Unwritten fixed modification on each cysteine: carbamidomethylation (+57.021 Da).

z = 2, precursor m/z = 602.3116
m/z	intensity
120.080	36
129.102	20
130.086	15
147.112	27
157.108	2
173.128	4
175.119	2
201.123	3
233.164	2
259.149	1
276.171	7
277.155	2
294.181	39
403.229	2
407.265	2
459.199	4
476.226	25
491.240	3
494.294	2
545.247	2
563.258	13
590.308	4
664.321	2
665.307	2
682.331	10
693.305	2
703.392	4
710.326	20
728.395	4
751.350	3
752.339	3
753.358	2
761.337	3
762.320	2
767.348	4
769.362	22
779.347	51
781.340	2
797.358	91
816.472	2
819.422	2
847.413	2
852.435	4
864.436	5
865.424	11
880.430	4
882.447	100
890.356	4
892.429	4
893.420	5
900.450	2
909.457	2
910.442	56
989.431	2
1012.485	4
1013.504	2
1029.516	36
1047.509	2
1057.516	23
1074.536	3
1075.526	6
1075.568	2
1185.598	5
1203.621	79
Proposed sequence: RFGDSFSIFK
Posterior probability: 0.99
PTMs: none
Elemental formula: C57H82N14O15
Calculated monoisotopic mass: 1202.6084 Da
Precursor mass error: +0.2 ppm
Intensity explained: 88%
Bond coverage: 8 of 9
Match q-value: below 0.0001
Source protein: Transferrin-like domain-containing protein (g.39928, A0A1B6GRQ3)
Stretches of unproven order: G3-D4
Peak identities: 120.080 = imm. F, 129.102 = y1-H2O, 130.086 = y1-NH3, 147.112 = y1, 173.128 = int SI-CO, 201.123 = int SI, 276.171 = y2-H2O, 277.155 = y2-NH3, 294.181 = y2, 407.265 = y3, 459.199 = b4-NH3, 476.226 = b4, 494.294 = y4, 545.247 = b5-H2O, 563.258 = b5, 682.331 = a6, 693.305 = b6-NH3, 710.326 = b6, 728.395 = y6, 769.362 = a7, 779.347 = b7-H2O, 797.358 = b7, 882.447 = a8, 892.429 = b8-H2O, 893.420 = b8-NH3, 900.450 = y8, 910.442 = b8, 1029.516 = a9, 1047.509 = y9, 1057.516 = b9, 1203.621 = precursor
Likely interfering peptide: KEELDCDVLLVCVGR (3+, m/z 602.30): 175.119 = y1, 491.240 = y4, 590.308 = y5, 703.392 = y6, 816.472 = y7, 890.356 = b7, 989.431 = b8

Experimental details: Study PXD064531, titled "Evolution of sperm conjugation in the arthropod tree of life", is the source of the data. Spermatostyles microdissected from seminal vesicles, sperm removed, solubilised in Laemmli buffer, separated by SDS-PAGE into 4 slices, in-gel trypsin digestion; nanoLC C18 90 min gradient on Orbitrap Fusion Lumos, data-dependent top-20 CID MS/MS. Proteins were cut into peptides with trypsin. Acquisition was done on Orbitrap Fusion Lumos.